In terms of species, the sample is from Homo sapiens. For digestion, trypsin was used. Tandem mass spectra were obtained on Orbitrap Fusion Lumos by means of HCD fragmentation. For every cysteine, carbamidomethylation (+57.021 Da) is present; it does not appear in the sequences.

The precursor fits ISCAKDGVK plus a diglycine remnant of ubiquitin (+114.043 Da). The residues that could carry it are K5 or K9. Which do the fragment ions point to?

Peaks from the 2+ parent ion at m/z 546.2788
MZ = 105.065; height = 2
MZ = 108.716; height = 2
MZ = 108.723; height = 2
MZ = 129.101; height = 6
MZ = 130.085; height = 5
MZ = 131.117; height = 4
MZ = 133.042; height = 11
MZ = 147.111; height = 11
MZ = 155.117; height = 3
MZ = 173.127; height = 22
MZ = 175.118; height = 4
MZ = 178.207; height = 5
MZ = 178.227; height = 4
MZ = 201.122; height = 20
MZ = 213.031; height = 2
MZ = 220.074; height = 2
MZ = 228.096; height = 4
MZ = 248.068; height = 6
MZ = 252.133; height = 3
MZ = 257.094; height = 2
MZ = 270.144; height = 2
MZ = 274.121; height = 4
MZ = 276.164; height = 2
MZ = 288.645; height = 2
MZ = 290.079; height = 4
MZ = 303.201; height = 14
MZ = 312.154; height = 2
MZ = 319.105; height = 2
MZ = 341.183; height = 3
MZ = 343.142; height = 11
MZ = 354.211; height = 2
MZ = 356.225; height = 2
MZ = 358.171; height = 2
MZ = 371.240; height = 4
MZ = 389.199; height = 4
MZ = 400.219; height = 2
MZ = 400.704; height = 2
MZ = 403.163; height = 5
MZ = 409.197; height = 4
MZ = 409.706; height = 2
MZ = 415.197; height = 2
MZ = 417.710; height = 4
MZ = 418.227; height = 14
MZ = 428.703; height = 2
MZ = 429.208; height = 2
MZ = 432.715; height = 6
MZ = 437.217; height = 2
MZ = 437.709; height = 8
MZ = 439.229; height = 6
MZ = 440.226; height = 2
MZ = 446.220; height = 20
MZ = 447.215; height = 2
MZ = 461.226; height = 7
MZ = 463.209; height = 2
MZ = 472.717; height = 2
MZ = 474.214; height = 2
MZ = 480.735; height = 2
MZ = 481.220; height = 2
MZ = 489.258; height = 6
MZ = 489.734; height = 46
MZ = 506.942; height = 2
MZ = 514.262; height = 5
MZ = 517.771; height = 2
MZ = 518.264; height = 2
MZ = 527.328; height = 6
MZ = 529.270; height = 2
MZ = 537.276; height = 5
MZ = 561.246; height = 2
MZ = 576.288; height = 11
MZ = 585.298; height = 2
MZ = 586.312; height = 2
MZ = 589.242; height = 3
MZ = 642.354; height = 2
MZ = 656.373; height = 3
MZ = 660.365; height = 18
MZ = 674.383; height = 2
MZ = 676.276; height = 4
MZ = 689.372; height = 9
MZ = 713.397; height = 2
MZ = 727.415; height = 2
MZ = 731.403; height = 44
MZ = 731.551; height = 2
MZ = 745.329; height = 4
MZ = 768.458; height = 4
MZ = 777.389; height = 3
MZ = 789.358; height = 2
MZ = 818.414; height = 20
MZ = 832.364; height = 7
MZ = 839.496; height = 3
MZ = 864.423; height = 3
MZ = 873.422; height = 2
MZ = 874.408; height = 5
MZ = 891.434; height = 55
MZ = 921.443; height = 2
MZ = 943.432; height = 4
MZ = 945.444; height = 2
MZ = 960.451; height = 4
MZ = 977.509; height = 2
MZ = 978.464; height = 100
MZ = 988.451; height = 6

Ion(s) y1 at 147.111, y3 at 303.201 and y4 at 418.227: match for K5, no match for K9. Position of the modification: K5. Written out: ISCAK[GG]DGVK.

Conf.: 99%
Interpreted peaks:
* 129.10 = y1-H2O
* 130.09 = y1-NH3
* 133.04 = imm C(cam)
* 147.11 = y1
* 173.13 = a2
* 201.12 = b2
* 220.07 = internal SC-CO
* 248.07 = internal SC
* 303.20 = y3
* 319.11 = internal SCA
* 343.14 = b3-H2O
* 358.17 = internal K[GG]D
* 400.22 = y4-H2O
* 418.23 = y4
* 429.21 = internal AK[GG]D
* 437.22 = y7-H2O++
* 437.71 = y7-NH3++
* 446.22 = y7++
* 474.21 = internal CAK[GG]
* 480.74 = y8-H2O++
* 481.22 = y8-NH3++
* 489.73 = y8++
* 514.26 = internal K[GG]DGV
* 537.28 = p-H2O++
* 561.25 = internal SCAK[GG]
* 589.24 = internal CAK[GG]D
* 642.35 = y5-H2O
* 660.37 = y5
* 713.40 = y6-H2O
* 731.40 = y6
* 789.36 = b6
* 873.42 = y7-H2O
* 874.41 = y7-NH3
* 891.43 = y7
* 945.44 = b8
* 960.45 = y8-H2O
* 978.46 = y8